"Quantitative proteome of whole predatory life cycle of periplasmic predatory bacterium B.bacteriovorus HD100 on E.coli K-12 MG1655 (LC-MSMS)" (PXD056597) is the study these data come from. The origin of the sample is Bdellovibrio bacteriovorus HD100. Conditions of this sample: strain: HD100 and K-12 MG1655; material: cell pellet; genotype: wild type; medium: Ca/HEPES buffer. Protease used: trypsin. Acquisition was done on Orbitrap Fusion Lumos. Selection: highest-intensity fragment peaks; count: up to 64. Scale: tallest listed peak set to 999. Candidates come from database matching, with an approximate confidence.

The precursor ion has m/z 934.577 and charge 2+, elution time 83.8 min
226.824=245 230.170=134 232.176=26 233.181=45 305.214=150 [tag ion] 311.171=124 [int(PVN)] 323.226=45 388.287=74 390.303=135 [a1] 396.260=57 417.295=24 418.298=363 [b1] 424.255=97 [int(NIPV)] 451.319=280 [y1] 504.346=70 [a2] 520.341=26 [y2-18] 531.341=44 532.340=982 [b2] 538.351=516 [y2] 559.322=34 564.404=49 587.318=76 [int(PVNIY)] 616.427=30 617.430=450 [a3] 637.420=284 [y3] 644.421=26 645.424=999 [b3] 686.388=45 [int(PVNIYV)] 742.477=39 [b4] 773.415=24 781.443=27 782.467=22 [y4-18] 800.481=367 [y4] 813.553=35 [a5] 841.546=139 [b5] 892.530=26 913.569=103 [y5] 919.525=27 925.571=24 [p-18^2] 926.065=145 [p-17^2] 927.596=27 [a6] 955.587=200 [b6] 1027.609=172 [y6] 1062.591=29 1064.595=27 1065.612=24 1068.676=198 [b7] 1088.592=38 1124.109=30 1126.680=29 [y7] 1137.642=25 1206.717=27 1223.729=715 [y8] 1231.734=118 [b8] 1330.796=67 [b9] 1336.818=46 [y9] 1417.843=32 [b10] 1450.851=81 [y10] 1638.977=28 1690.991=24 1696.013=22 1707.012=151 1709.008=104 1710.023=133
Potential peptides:
1. [TMTpro]-LNIPVNIYVSK[TMTpro] [99%]
Modifications: a TMTpro tag on the N-terminus and a TMTpro tag on K11
Protein match: Alkylphosphonate ABC transporter (B9G79_14220, A0A1Z3NAY7)
Organism: Bdellovibrio bacteriovorus
Neutral mass: 1867.139 Da
Residues the ladder does not order: none